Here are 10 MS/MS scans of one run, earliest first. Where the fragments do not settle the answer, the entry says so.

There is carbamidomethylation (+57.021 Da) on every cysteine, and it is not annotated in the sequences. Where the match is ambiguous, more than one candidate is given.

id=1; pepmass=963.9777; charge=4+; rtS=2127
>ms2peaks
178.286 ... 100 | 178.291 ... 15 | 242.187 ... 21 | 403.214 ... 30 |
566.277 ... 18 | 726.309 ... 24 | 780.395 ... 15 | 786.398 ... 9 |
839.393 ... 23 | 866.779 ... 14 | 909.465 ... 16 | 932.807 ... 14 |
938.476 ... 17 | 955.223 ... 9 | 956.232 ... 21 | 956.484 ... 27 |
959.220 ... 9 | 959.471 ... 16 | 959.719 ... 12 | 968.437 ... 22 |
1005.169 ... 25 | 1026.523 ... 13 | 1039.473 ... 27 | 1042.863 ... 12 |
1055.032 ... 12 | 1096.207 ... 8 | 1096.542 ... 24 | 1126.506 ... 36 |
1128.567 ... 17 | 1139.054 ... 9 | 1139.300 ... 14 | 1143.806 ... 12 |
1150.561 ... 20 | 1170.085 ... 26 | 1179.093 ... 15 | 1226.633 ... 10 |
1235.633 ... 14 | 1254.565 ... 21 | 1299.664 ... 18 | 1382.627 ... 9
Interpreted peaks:
403.214  y3+ +PMR
566.277  y4+ +Y
726.309  y5+ +C
839.393  y6+ +L
968.437  y7+ +E
1039.473  y8+ +A
1126.506  y9+ +S
1254.565  y10+ +Q
1382.627  y11+ +Q
1026.523  b18++
1055.032  b19++ +G
1128.567  b20++ +F
1179.093  b21++ +T
786.398  b21+++
1235.633  b22++ +L
1299.664  b23++ +Q
866.779  b23+++
909.465  b24+++ +Q
938.476  b25+++ +S
1005.169  b27+++ +AE
1042.863  b28+++ +L
1096.207  b29+++ +C
1150.561  b30+++ +Y
1170.085  b21-H2O++
1226.633  b22-H2O++
959.220  parent-H2O++++
959.471  parent-NH3++++
959.719  parent-NH3++++ isotope
1096.542  b29+++ isotope
Matches:
1) GLIYNEVHLHAPHAEQLEGFTLQQSAELCYPMR with an M+1 precursor: fairly high, 90%

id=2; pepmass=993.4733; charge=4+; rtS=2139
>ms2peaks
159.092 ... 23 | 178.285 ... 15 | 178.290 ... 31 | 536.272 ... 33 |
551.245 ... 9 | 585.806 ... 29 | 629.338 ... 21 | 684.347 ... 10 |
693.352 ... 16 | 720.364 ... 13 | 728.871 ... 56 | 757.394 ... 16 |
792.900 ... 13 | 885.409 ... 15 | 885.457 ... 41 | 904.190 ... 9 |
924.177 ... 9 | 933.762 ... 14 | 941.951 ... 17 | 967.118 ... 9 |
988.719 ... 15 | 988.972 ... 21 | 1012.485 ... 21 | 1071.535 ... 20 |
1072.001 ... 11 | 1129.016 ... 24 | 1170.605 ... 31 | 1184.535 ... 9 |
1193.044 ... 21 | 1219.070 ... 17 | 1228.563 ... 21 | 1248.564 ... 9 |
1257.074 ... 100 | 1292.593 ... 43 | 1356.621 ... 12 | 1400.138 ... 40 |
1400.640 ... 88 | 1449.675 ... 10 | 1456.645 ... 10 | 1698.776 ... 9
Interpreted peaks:
551.245  y5+
1012.485  y9+
1456.645  y13+
1698.776  y15+ +LE
885.409  y16++ +A
941.951  y17++ +L
1129.016  y20++ +DCV
1193.044  y21++ +Q
1228.563  y22++ +A
1257.074  y23++ +G
1292.593  y24++ +A
1356.621  y25++ +Q
1400.138  y26++ +S
933.762  y26+++
1449.675  y27++ +V
629.338  b6+
757.394  b7+ +Q
885.457  b8+ +Q
1071.535  b9+ +W
536.272  b9++
1170.605  b10+ +V
585.806  b10++
693.352  b12++ +SQ
728.871  b13++ +A
792.900  b15++ +GA
1184.535  y21-NH3++
1248.564  y23-NH3++
684.347  b12-H2O++
720.364  b13-NH3++
988.719  parent-NH3++++
159.092  imm W
988.972  parent-NH3++++ isotope
1400.640  y26++ isotope
Matches:
1) RNGTTVQQWVSQAGAQDCVLALENESNPHNLGGMMR with an M+2 precursor: fairly high, 90%

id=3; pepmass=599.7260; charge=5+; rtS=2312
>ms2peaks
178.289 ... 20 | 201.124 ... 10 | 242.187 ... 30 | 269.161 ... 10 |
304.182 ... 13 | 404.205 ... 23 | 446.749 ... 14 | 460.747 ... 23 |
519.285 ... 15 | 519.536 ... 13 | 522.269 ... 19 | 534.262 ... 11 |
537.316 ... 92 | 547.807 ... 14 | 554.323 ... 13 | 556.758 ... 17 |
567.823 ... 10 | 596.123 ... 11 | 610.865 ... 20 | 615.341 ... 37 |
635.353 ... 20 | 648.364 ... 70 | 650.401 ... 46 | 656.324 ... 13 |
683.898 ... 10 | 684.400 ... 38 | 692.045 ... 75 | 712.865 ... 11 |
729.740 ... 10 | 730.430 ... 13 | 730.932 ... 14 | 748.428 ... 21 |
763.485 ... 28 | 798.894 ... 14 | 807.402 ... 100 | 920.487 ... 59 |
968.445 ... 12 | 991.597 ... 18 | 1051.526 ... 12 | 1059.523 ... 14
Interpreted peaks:
537.316  y5+
269.161  y5++
650.401  y6+ +I
763.485  y7+ +I
991.597  y9+ +DL
615.341  y18+++
648.364  y19+++ +V
692.045  y20+++ +M
729.740  y21+++ +I
522.269  b5+
635.353  b6+ +I
807.402  b8+ +GD
404.205  b8++
920.487  b9+ +I
460.747  b9++
1051.526  b10+ +M
1059.523  b21++
596.123  parent-NH3^5
201.124  SI internal
Matches:
1) ALHEAIGDIMVSVHTGNGSIDLIIPGVHK with an M+1 precursor: fairly high, 90%

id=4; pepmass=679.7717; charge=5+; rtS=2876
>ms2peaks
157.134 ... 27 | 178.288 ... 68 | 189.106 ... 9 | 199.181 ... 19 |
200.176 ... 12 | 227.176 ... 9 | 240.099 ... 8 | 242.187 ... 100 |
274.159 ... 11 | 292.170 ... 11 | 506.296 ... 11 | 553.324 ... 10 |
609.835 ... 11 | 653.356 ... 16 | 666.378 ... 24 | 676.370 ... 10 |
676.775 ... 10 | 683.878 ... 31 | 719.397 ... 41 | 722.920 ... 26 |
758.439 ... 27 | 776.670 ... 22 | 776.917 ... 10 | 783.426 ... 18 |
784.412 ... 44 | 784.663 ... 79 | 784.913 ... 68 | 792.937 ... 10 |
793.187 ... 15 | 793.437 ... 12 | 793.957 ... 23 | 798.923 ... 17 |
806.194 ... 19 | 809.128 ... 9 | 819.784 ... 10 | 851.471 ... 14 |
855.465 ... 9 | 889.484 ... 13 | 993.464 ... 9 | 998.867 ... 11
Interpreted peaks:
683.878  y13++
719.397  y14++ +A
783.426  y15++ +Q
609.835  b12++
666.378  b13++ +I
722.920  b14++ +L
758.439  b15++ +A
793.957  b16++ +A
851.471  b17++ +D
653.356  b19+++ +QQ
793.437  y8-NH3+
200.176  a2+
676.370  parent-NH3^5
Matches:
1) VKGN[Deamidated]GVNQHVLAILAADQQADLSQLASHIGGLR: low, 60%
2) VKGNGVN[Deamidated]QHVLAILAADQQADLSQLASHIGGLR: very low, 15%
Positional isomers that this scan does not fully resolve.

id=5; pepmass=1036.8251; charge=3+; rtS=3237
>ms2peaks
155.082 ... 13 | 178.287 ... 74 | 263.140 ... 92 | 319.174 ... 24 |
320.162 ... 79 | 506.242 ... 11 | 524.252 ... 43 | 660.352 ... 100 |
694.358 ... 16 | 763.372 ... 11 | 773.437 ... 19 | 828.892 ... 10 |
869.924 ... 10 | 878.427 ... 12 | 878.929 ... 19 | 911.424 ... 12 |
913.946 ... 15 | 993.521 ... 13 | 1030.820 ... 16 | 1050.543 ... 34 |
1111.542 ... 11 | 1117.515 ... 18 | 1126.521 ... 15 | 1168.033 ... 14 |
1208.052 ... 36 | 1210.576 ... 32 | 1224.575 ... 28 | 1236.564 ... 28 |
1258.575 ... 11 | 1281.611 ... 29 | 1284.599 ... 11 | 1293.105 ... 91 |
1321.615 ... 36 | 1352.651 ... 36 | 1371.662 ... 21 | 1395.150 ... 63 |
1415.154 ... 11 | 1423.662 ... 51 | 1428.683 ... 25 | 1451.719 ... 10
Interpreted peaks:
319.174  y3+ +SGR
660.352  y6+ +PMI
773.437  y7+ +I
993.521  y9+ +GY
1050.543  y10+ +G
1210.576  y11+ +C
1281.611  y12+ +A
1352.651  y13+ +A
1451.719  y14+ +V
911.424  b10+
1111.542  b12+ +SL
1258.575  b13+ +M[Oxidation]
1371.662  b14+ +L
1428.683  b15+ +G
763.372  b16++ +P
828.892  b17++ +M
878.427  b18++ +V
913.946  b19++ +A
1168.033  b24++
1224.575  b25++ +I
1030.820  parent-NH3+++
155.082  GP internal
878.929  b18++ isotope
Matches:
1) HSTGGVGDVTSLM[Oxidation]LGPMVAACGGYIPMISGR with an M+1 precursor: fairly high, 90%

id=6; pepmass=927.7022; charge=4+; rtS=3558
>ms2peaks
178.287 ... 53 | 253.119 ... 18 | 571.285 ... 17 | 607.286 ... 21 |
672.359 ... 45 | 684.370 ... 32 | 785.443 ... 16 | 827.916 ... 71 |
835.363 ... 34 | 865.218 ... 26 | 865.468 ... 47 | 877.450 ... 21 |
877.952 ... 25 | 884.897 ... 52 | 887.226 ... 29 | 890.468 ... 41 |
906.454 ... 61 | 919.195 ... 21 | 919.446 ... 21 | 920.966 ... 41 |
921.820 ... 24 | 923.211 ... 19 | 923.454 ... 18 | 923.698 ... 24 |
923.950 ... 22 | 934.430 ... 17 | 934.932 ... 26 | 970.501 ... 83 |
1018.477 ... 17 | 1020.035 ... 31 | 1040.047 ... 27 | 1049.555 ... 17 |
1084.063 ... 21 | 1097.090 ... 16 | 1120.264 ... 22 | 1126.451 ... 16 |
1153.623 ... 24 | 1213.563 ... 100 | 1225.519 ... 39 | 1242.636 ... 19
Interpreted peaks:
1213.563  y10+
607.286  y10++
827.916  y15++
877.450  y16++ +V
920.966  y17++ +S
970.501  y18++ +V
1020.035  y19++ +V
1084.063  y20++ +Q
1126.451  b9+
1225.519  b10+ +V
835.363  b14++
884.897  b15++ +V
934.430  b16++ +V
1018.477  b18-H2O++
877.952  y16++ isotope
934.932  b16++ isotope
Matches:
1) SRDQVDYM[Oxidation]DVSTQQVVSVGASLIPFLEHDDANR: fairly high, 90%

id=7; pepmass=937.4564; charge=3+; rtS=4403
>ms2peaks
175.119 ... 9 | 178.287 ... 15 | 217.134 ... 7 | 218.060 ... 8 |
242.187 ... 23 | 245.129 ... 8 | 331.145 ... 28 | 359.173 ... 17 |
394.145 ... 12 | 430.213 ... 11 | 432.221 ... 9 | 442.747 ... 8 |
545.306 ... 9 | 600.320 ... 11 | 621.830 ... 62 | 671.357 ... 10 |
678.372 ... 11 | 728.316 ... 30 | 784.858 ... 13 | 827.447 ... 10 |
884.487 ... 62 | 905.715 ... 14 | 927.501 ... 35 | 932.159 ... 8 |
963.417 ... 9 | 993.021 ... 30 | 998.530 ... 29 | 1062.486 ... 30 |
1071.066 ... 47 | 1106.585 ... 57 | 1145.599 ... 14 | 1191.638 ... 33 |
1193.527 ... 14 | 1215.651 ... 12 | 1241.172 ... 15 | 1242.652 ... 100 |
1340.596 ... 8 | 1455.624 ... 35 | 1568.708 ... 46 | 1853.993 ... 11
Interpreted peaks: -
Matches: unidentified

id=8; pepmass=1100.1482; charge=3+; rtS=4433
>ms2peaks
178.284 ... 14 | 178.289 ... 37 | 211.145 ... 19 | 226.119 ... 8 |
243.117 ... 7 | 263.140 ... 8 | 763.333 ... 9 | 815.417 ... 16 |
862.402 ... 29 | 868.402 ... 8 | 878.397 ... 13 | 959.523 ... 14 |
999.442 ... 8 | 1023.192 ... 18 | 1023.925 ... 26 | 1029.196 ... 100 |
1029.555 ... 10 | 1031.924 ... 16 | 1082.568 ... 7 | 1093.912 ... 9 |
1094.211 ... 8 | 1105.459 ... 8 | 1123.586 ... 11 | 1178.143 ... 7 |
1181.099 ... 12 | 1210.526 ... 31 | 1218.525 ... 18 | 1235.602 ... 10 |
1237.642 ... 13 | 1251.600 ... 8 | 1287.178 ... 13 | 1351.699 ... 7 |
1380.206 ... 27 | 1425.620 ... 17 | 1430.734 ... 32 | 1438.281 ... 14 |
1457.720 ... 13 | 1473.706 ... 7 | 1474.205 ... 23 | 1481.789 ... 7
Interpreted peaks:
868.402  y7+
999.442  y8+ +M
1425.620  y12+
1023.925  y17++
1105.459  y18++ +Y
1210.526  y20++ +PL
878.397  b8+
1251.600  b11+ +PLY
Matches:
1) VGCM[Oxidation]LAMVPLYPYSCNPDDVMFAQESMR with an M+1 precursor: very low, 25%
2) VGCMLAM[Oxidation]VPLYPYSCNPDDVMFAQESMR with an M+1 precursor: very low, 20%
3) VGCMLAMVP[Oxidation]LYPYSCNPDDVMFAQESMR with an M+1 precursor: very low, 15%
Positional isomers that this scan does not fully resolve.

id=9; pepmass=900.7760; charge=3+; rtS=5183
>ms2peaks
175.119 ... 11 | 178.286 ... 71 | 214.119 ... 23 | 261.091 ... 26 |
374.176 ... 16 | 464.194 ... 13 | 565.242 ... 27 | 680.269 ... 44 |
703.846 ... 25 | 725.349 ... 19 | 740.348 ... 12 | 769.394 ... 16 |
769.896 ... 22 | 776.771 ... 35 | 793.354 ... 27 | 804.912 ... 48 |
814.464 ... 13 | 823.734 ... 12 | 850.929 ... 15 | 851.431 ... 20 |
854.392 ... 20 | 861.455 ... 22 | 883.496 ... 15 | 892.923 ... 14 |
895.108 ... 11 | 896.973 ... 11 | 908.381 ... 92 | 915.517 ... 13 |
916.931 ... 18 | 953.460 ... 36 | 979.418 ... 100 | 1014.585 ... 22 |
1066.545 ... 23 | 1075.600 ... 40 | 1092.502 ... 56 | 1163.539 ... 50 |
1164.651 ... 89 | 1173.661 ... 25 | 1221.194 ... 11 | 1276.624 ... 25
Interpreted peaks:
175.119  y1+ +R
464.194  y3+ +CE
565.242  y4+ +T
680.269  y5+ +D
793.354  y6+ +L
908.381  y7+ +D
979.418  y8+ +A
1092.502  y9+ +L
1163.539  y10+ +A
1276.624  y11+ +L
214.119  b2+ +VN
725.349  b7+
854.392  b8+ +E
953.460  b9+ +V
1066.545  b10+ +I
895.108  parent-NH3+++
Matches:
1) VNPADDIEVINTE[Methyl]LALADLDTCER: fairly high, 85%

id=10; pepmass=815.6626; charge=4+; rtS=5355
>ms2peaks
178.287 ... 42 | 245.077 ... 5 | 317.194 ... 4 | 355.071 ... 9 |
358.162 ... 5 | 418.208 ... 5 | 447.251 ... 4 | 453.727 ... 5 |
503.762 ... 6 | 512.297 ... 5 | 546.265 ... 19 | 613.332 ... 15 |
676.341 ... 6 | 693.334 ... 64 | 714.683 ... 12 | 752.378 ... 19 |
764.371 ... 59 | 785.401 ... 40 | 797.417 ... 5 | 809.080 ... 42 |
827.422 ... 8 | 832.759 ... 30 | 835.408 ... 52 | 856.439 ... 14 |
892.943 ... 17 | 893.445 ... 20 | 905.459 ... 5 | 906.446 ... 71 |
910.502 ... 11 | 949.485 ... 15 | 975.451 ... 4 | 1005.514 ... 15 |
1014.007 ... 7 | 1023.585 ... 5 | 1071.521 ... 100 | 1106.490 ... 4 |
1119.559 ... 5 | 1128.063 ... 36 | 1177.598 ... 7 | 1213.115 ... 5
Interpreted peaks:
317.194  y3+ +AAR
546.265  y5+ +ND
693.334  y6+ +F
764.371  y7+ +A
835.408  y8+ +A
418.208  y8++
906.446  y9+ +A
453.727  y9++
1005.514  y10+ +V
613.332  b5+
797.417  b7+ +PS
910.502  b8+ +L
1023.585  b9+ +L
512.297  b9++
827.422  b14++
892.943  b15++ +M
949.485  b16++ +L
1014.007  b17++ +E
676.341  b17+++
1071.521  b18++ +D
714.683  b18+++
1128.063  b19++ +L
752.378  b19+++
1177.598  b20++ +V
785.401  b20+++
1213.115  b21++ +A
809.080  b21+++
832.759  b22+++ +A
856.439  b23+++ +A
905.459  b24+++ +F
1119.559  b19-NH3++
245.077  ED internal
358.162  EID internal
893.445  b15++ isotope
Matches:
1) RVEIDPSLLE[Methyl]DDKEMLEDLVAAAFNDAAR: very low, 30%
2) RVEIDPSLLEDDKE[Methyl]MLEDLVAAAFNDAAR: very low, 30%
3) RVEIDPSLLED[Methyl]DKEMLEDLVAAAFNDAAR: very low, 10%
4) RVEIDPSLLEDD[Methyl]KEMLEDLVAAAFNDAAR: very low, 10%
Positional isomers that this scan does not fully resolve.

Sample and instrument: This one is from Escherichia coli. The sample: fraction: peptide SEC fraction 6. Digestion enzyme: trypsin. MS instrument: Orbitrap Fusion Lumos | fragmentation: HCD.